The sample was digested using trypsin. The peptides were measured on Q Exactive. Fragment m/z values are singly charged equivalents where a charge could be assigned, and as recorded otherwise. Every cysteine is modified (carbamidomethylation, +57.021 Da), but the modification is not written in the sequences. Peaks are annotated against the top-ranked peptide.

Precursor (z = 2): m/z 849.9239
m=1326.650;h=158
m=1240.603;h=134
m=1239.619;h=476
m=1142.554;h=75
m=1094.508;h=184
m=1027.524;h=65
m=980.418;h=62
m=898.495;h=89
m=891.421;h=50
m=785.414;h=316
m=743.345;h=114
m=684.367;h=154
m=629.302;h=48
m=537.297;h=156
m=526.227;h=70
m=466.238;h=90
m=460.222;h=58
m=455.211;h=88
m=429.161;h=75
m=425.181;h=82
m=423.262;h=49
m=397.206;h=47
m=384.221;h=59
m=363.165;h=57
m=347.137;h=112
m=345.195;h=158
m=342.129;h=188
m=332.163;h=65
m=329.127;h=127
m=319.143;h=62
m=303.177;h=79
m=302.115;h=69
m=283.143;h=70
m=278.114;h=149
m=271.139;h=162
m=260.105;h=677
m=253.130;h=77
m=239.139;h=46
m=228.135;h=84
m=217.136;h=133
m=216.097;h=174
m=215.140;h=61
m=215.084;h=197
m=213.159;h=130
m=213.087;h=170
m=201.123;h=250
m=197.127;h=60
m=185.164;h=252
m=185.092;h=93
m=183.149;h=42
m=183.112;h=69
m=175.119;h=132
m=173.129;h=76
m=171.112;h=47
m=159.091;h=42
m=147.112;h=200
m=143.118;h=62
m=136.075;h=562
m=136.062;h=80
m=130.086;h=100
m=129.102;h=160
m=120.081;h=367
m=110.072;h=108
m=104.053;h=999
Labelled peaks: 104.053 = immonium M; 120.081 = immonium F; 129.102 = y1-H2O; 130.086 = y1-NH3; 136.075 = immonium Y; 147.112 = y1; 173.129 = int. IS-CO; 183.112 = int. IS-H2O; 185.092 = int. SP; 197.127 = int. IT-H2O; 201.123 = int. IS; 213.087 = int. PD; 215.140 = int. IT; 260.105 = b3; 278.114 = int. NY; 332.163 = int. MIS; 342.129 = int. PDE; 363.165 = int. TFN; 423.262 = y3; 425.181 = int. FNY; 429.161 = int. SPDE; 455.211 = int. PDEI; 460.222 = b5; 526.227 = int. TFNY; 537.297 = y4; 684.367 = y5; 785.414 = y6; 898.495 = y7; 1027.524 = y8; 1142.554 = y9; 1239.619 = y10; 1326.650 = y11
Peptide call: AGMISPDEITFNYIK, almost certain, 99%
PTMs: none | Theoretical neutral mass: 1697.8335 Da | Intensity explained: 66% | Bond coverage: 11 of 14 | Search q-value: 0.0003 | Observed mass: 1697.833 Da | Order not fixed by the main ion series: A1-M3, Y13-I14